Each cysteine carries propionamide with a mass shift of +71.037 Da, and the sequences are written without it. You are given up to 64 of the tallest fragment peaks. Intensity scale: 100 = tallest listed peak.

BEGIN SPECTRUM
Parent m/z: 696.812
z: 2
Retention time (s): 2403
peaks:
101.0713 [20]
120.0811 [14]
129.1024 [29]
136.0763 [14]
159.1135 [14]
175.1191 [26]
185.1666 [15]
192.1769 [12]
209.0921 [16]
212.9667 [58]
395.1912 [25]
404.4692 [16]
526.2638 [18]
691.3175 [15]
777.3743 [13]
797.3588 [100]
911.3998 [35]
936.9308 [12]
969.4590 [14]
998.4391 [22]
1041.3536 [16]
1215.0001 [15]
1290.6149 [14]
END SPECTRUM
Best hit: (-17.03)-QPVSSNPCSYTR
ID confidence: 0.99
Runners-up: none close
Monoisotopic mass: 1391.6140 Da | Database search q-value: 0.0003 | Measured neutral mass: 1391.609 Da | Residues whose order the peaks leave open: Q1-P2, V3-S4, P7-C8, S9-T11
Marked peaks:
  175.12 y1
  526.26 y4
  797.36 y6
  911.40 y7
  998.44 y8
  209.09 b2
  395.19 b4
  101.07 immonium Q
  136.08 immonium Y

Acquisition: organism=Bos taurus. Proteolytic enzyme: trypsin. For these measurements the instrument was Q Exactive HF.